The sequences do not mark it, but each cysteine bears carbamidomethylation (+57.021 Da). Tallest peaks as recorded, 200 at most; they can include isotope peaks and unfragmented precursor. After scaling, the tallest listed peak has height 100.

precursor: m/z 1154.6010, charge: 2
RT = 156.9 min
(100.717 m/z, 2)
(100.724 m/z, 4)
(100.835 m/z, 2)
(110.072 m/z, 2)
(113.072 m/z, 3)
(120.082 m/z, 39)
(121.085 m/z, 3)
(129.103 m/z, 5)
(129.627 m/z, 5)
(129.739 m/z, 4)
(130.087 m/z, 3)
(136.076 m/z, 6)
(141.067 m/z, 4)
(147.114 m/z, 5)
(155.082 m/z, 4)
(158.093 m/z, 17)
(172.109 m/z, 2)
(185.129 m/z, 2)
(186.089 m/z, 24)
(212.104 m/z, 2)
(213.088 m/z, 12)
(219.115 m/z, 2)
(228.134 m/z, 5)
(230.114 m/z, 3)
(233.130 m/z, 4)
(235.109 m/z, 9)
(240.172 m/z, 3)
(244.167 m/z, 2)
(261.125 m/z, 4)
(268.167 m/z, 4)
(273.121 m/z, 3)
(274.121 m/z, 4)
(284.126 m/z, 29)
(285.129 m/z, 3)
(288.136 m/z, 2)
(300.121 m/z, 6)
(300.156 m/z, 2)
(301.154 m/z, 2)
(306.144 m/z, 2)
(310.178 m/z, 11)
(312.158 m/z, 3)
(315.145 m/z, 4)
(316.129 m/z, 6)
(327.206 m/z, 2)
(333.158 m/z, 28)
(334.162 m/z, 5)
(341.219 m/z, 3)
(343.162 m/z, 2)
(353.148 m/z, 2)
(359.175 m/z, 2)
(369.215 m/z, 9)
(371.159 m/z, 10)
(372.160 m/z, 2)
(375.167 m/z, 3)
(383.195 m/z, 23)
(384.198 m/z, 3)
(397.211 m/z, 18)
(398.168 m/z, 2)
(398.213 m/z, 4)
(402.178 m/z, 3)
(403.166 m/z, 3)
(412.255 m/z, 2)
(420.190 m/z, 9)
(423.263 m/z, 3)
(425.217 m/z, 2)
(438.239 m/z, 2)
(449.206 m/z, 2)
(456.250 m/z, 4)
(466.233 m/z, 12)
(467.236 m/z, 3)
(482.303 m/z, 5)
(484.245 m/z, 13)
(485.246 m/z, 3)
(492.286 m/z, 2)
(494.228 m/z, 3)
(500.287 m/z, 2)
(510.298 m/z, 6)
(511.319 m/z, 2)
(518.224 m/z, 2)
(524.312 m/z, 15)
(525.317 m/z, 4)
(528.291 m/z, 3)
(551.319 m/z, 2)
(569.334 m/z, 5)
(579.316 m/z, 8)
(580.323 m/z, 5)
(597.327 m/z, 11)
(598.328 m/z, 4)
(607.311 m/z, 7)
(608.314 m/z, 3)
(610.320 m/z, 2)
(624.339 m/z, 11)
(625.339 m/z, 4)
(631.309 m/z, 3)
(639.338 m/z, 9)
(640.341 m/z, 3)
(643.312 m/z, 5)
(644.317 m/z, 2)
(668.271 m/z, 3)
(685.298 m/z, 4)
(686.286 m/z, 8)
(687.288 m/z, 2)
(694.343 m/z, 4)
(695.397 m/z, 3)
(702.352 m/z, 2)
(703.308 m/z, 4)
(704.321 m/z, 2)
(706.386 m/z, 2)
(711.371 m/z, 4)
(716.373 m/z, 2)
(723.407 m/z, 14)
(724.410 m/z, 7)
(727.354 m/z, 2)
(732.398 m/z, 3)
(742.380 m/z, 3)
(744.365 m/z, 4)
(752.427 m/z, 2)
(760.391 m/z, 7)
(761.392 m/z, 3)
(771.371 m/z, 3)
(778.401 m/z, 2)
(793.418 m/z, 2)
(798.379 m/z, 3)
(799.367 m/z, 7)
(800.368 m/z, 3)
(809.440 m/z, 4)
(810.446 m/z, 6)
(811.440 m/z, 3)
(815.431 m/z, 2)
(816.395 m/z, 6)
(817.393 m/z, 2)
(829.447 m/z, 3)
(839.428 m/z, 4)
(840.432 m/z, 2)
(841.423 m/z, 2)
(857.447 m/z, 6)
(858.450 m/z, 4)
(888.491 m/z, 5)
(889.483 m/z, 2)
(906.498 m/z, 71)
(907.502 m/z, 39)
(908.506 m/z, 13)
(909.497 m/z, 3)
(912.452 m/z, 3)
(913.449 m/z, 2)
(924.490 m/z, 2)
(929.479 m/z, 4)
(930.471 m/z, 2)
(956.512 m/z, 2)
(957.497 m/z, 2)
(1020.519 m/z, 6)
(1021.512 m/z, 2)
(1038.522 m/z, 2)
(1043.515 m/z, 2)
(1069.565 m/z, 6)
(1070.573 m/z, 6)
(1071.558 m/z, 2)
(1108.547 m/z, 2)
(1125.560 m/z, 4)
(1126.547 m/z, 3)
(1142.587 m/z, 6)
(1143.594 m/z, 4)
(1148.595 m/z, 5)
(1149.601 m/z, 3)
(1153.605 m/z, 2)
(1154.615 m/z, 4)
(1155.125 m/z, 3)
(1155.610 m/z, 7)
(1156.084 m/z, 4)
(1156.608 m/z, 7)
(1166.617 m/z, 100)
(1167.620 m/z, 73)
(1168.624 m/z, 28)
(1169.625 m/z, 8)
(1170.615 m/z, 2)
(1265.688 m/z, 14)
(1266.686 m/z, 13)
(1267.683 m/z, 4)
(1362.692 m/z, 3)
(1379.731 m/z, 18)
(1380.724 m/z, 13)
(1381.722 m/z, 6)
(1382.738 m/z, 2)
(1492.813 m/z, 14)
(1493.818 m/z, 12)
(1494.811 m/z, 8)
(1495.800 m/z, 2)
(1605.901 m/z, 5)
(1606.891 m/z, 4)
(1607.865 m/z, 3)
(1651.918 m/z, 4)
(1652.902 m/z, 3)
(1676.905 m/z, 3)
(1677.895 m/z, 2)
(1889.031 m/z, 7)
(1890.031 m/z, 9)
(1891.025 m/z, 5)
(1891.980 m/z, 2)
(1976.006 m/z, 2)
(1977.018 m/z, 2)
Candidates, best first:
1. NAFSPDALLNVPYPGLDTLYK (0.99)
Mods: none
Error: +3.8 ppm
Share of listed intensity explained: 73%
Bonds covered: 17 of 20
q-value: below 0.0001
Protein: Medium-chain fatty acid-CoA ligase (FAA21, A0A1D8PJI7)
Species: Candida albicans
Precursor neutral mass: 2307.187 Da
Peaks accounted for: y1 147.11, y2 310.18, y3 423.26, y4 524.31, y5 639.34, y6 752.43, y7 809.44, y8 906.50, y9 1069.57, y10 1166.62, y11 1265.69, y12 1379.73, y13 1492.81, y14 1605.90, y17 1889.03, b2 186.09, b3 333.16, b4 420.19, b7 703.31, b8 816.40, b9 929.48, b10 1043.52, b11 1142.59, y1-18 129.10, y1-17 130.09, y8-18 888.49, y11-18^2 624.34, y12-17 1362.69, b3-18 315.15, b3-17 316.13, b4-18 402.18, b4-17 403.17, b7-18 685.30, b7-17 686.29, b8-18 798.38, b8-17 799.37, b9-17 912.45, b11-17 1125.56, a2 158.09, internal PG 155.08, internal AL 185.13, internal PD 213.09, internal AF 219.12, internal LN 228.13, internal PY-28 233.13, internal FS 235.11, internal PY 261.13, internal PGL 268.17, internal PDA 284.13, internal AFS-18 288.14, internal SPD 300.12, internal DAL 300.16, internal AFS 306.14, internal LNV 327.21, internal LLN 341.22, internal SPDA 371.16, internal PGLD 383.20, internal PDAL 397.21, internal ALLN 412.26, internal PGLDT 484.25, internal PDALL 510.30, internal PGLDTL 597.33, internal PYPGLD 643.31, F immonium 120.08, Y immonium 136.08, F immonium iso1 121.09, internal PDA iso1 285.13, b3 iso1 334.16, internal SPDA iso1 372.16, internal PGLD iso1 384.20, internal PDAL iso1 398.21, internal PGLDT iso1 485.25, y4 iso1 525.32, internal PGLDTL iso1 598.33, y5 iso1 640.34, internal PYPGLD iso1 644.32, b7-17 iso1 687.29, b8-17 iso1 800.37, b8 iso1 817.39, y8 iso1 907.50, y8 iso2 908.51, b9-17 iso1 913.45, y9 iso1 1070.57, b11 iso1 1143.59, y10 iso1 1167.62, y10 iso2 1168.62, y10 iso3 1169.63, y11 iso1 1266.69, y11 iso2 1267.68, y12 iso1 1380.72, y12 iso2 1381.72, y13 iso1 1493.82, y13 iso2 1494.81, y14 iso1 1606.89, y17 iso1 1890.03, y17 iso2 1891.03

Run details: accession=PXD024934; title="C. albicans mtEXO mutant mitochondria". The specimen is from Candida albicans. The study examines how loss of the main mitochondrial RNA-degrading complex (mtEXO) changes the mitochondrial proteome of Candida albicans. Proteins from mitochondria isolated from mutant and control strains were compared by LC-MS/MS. Enzyme: trypsin. Instrument used: LTQ Orbitrap Elite. Fragmentation used: HCD.